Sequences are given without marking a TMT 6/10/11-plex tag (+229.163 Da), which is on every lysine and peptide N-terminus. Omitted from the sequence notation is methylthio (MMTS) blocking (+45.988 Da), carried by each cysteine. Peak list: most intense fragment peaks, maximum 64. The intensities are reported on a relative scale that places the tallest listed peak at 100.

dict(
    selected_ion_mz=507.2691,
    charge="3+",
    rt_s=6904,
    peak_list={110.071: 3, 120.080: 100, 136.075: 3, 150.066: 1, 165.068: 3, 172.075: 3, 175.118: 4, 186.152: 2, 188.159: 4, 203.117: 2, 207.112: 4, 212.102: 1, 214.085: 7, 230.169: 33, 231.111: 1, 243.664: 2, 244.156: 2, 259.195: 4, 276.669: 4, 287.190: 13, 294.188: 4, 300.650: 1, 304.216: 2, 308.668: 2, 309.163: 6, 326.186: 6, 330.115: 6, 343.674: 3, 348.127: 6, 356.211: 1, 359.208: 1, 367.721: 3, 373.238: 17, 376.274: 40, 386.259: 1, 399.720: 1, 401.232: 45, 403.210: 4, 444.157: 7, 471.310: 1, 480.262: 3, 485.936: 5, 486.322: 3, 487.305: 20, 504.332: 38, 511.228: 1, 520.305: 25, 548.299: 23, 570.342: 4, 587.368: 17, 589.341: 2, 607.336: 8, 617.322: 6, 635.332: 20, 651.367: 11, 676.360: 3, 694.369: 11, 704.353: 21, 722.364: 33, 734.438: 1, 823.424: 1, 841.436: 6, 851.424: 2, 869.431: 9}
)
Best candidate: GNFSSFM(+15.99)QK
Probability correct: 0.99
Share of listed intensity explained: 84%
Backbone bonds with an ion: 8 of 8
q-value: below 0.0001
Precursor neutral mass: 1518.785 Da
Annotated peaks: 120.08 [imm F] | 230.17 [tag ion] | 244.16 [y2-NH3 2+] | 259.20 [a1] | 287.19 [b1] | 294.19 [y3-CH4SO 2+] | 326.19 [y3 2+] | 367.72 [y4-CH4SO 2+] | 373.24 [a2] | 376.27 [y1] | 399.72 [y4 2+] | 401.23 [b2] | 485.94 [precursor-CH4SO 3+] | 486.32 [y2-H2O] | 487.31 [y2-NH3] | 504.33 [y2] | 520.31 [a3] | 548.30 [b3] | 587.37 [y3-CH4SO] | 607.34 [a4] | 617.32 [b4-H2O] | 635.33 [b4] | 651.37 [y3] | 694.37 [a5] | 704.35 [b5-H2O] | 722.36 [b5] | 734.44 [y4-CH4SO] | 841.44 [a6] | 851.42 [b6-H2O] | 869.43 [b6]

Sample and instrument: Species listed for the study: Mus musculus and Rattus norvegicus. Digested with trypsin. The measurements were made on Q Exactive HF.